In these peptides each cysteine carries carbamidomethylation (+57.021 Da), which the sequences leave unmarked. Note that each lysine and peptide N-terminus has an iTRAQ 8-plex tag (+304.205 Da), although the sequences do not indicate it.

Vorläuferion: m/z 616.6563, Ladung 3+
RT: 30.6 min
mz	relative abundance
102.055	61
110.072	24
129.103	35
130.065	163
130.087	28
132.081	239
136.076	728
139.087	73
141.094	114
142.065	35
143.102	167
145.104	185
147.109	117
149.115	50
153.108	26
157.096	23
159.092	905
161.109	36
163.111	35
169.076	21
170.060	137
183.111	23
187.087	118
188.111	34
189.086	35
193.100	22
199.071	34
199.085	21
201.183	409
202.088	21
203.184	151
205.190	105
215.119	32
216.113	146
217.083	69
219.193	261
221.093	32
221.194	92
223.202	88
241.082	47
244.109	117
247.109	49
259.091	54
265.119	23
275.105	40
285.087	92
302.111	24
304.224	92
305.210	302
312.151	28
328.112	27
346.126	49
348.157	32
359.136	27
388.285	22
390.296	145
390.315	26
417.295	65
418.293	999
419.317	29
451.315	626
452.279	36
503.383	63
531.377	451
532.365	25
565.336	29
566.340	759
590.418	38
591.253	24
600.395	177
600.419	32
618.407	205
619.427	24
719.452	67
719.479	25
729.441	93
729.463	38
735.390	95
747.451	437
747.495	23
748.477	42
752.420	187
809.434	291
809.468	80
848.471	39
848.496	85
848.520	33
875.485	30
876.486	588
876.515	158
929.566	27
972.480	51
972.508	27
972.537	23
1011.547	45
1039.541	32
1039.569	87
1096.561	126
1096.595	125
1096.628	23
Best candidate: ILSEEYGWDK (0.99)
Modifications: only the fixed ones
Calculated monoisotopic mass: 1846.9926 Da
Mass error: -24.6 ppm
Share of listed intensity explained: 65%
Cleavages seen: 9 of 9
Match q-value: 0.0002
Precursor neutral mass: 1846.947 Da
Order not shown by the fragments: none
Ion assignments: 418.29 -> b1; 159.09 -> W immonium; 566.34 -> y2; 136.08 -> Y immonium; 451.32 -> y1; 876.49 -> b5; 531.38 -> b2; 747.45 -> b4; 305.21 -> tag ion; 809.43 -> y4; 618.41 -> b3; 752.42 -> y3; 600.40 -> b3-H2O; 216.11 -> internal GW-CO; 390.30 -> a1; 1096.56 -> b7; 244.11 -> internal GW; 735.39 -> y3-NH3; 729.44 -> b4-H2O; 848.50 -> a5; 217.08 -> internal SE; 719.45 -> a4; 503.38 -> a2; 102.06 -> E immonium; 259.09 -> internal EE; 346.13 -> internal SEE; 241.08 -> internal EE-H2O; 1011.55 -> a6; 590.42 -> a3; 189.09 -> internal SE-CO; 199.07 -> internal SE-H2O; 1039.54 -> b6; 221.09 -> internal YG; 359.14 -> internal GWD; 328.11 -> internal SEE-H2O; 972.51 -> y5; 302.11 -> internal WD; 193.10 -> internal YG-CO

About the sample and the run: This one is from Arachis hypogaea. The sample: run type: fraction series; material: shell; extract: high-pH reversed-phase peptide fraction; itraq channels: mixed treatment conditions. Proteins were digested with trypsin. MS/MS acquired on TripleTOF 5600.